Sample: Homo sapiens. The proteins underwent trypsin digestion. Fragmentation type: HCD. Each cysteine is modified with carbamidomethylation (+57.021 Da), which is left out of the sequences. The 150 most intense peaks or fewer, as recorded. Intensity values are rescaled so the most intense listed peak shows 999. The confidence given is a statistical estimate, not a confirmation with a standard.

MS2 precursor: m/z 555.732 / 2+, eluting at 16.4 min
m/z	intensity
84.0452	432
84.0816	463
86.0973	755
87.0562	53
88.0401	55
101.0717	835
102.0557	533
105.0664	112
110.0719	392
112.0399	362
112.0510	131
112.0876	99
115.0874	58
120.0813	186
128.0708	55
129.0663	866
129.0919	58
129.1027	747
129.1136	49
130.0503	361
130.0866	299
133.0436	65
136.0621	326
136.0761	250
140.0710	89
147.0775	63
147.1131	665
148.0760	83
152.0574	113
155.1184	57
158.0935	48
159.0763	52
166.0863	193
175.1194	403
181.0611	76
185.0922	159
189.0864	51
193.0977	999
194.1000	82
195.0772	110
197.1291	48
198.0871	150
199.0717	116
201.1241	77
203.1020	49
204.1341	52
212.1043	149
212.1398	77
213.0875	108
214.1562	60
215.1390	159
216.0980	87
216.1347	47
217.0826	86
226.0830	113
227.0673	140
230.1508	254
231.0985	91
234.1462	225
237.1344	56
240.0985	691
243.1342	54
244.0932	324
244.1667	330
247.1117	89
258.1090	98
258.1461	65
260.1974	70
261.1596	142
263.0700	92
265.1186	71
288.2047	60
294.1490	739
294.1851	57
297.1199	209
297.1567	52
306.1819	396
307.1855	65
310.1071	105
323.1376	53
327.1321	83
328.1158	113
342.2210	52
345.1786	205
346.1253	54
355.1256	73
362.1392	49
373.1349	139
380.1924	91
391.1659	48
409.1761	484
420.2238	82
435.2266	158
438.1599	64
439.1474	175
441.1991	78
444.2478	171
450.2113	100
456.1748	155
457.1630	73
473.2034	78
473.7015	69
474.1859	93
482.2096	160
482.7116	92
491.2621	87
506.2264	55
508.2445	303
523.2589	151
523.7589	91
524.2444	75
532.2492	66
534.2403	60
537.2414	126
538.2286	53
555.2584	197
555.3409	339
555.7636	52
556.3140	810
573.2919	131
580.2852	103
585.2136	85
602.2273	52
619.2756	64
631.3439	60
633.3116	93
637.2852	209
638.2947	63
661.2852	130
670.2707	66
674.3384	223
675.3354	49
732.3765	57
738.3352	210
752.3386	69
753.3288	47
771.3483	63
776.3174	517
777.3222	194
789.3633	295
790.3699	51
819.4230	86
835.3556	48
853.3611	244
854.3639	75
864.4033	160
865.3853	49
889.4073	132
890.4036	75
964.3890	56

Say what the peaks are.
147.1131 y1 +K | 294.1490 y2 +M(+15.99) | 409.1761 y3 +D | 508.2445 y4 +V | 637.2852 y5 +E | 738.3352 y6 +T | 853.3611 y7 +D | 130.0503 b1 +(+42.01)-S | 258.1090 b2 +Q | 373.1349 b3 +D | 474.1859 b4 +T | 129.1027 y1-H2O | 130.0866 y1-NH3 | 230.1508 y2-CH4SO | 345.1786 y3-CH4SO | 391.1659 y3-H2O | 444.2478 y4-CH4SO | 573.2919 y5-CH4SO | 619.2756 y5-H2O | 674.3384 y6-CH4SO | 789.3633 y7-CH4SO | 835.3556 y7-H2O | 964.3890 y8-NH3 | 482.2096 y8-H2O++ | 240.0985 b2-H2O | 355.1256 b3-H2O | 456.1748 b4-H2O | 585.2136 b5-H2O | 102.0557 a1 | 328.1158 internal DTE-H2O | 346.1253 internal DTE | 362.1392 internal VDM(+15.99) | 84.0452 immonium E-H2O | 84.0816 immonium K-NH3 | 88.0401 immonium D | 101.0717 immonium Q | 482.7116 y8-H2O++ 13C | 790.3699 y7-CH4SO 13C | 854.3639 y7 13C

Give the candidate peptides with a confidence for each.
(+42.01)-SQDTEVDM(+15.99)K (99%)
Likely co-fragmented peptide: LEHVVEEEK [z=2] - 243.1342 b2 | 380.1924 b3 | 534.2403 y4 | 633.3116 y5 | 732.3765 y6